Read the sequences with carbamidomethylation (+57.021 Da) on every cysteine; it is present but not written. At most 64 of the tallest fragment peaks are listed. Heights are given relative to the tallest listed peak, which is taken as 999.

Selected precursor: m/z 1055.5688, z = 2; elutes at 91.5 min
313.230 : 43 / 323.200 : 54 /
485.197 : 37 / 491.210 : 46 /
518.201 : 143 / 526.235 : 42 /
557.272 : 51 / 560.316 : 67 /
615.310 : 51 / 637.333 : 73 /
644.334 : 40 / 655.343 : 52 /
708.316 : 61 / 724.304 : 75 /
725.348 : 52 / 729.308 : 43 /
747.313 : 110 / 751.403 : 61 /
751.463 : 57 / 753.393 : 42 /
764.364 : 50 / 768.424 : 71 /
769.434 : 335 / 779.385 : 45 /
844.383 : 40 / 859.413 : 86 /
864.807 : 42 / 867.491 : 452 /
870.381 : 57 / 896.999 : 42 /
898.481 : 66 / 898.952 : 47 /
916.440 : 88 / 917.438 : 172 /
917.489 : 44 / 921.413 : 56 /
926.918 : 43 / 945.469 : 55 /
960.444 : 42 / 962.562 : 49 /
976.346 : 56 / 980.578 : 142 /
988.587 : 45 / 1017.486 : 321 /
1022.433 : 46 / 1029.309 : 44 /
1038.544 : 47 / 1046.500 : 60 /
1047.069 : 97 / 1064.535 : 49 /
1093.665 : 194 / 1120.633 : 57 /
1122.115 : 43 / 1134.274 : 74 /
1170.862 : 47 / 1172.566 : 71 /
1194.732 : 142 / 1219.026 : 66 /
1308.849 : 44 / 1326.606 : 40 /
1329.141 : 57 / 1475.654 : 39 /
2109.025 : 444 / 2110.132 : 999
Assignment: EGIQQVLVLITGGPSQDEVK [0.90]
Chemical formula: C92H156N24O32; Theoretical neutral mass: 2109.1317 Da; Intensity explained: 49%; Measured neutral mass: 2109.123 Da; Stretches of unproven order: E1-V6, G13-K20
Explained peaks: 859.413 is y8; 916.440 is y9; 1017.486 is y10; 655.343 is b6; 768.424 is b7; 867.491 is b8; 980.578 is b9; 1093.665 is b10; 557.272 is y11-NH3 2+; 769.434 is y15-NH3 2+; 896.999 is y17-H2O 2+; 637.333 is b6-H2O; 751.403 is b7-NH3; 962.562 is b9-H2O; 1047.069 is p-NH3 2+; 2110.132 is p

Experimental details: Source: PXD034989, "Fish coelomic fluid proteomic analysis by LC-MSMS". Digestion protease: trypsin. The instrument was timsTOF Pro.